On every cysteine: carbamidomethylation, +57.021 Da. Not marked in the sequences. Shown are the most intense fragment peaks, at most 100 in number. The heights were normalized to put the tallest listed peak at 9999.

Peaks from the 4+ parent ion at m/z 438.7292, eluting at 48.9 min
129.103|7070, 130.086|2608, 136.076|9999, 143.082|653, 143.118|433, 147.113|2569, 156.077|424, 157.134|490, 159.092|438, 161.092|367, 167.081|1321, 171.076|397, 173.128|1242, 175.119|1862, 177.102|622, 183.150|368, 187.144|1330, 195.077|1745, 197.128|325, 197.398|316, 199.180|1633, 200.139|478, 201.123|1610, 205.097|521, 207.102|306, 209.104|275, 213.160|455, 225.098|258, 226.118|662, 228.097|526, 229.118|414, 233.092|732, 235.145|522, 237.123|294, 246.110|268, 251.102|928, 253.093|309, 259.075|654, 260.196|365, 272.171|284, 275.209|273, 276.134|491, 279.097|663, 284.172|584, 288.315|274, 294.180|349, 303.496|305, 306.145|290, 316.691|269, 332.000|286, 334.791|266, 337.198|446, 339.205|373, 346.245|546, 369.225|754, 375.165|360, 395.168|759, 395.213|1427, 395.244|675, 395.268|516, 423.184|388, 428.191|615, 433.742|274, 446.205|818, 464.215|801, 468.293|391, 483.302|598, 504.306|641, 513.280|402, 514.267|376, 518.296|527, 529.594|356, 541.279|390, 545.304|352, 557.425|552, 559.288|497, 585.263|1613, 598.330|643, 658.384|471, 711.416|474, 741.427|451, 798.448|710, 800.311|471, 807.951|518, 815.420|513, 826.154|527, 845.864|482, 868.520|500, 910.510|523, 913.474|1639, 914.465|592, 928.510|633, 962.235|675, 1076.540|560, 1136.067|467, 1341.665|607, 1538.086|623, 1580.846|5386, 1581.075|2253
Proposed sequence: STGFALVYDSLDHAKK [0.99]
Mods: none
Chemical formula: C79H122N20O25
Theoretical neutral mass: 1750.8890 Da
Error: -0.7 ppm
Backbone bonds with an ion: 11 of 15
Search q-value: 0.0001
Neutral mass: 1750.888 Da
Order not shown by the fragments: S1-G3, F4-A5, L6-V7
Fragment matches: y1-H2O 129.103 | y1-NH3 130.086 | immonium Y 136.076 | y1 147.113 | a2 161.092 | b2-H2O 171.076 | b3-H2O 228.097 | b3 246.110 | y2 275.209 | int. GFA 276.134 | int. TGF 306.145 | int. HAK 337.198 | y3 346.245 | b4-H2O 375.165 | b5-H2O 446.205 | b5 464.215 | y4 483.302 | b6-H2O 559.288 | y5 598.330 | y6 711.416 | y7 798.448 | y8 913.474 | y9 1076.540

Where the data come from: Source species: Schistosoma mansoni. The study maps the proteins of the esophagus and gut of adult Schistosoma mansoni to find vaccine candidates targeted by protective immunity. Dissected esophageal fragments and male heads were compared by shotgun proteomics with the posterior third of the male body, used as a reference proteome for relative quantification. Recorded for this sample: material: esophageal fragment; time: adult, 45 days after mouse infection. The digestion used trypsin.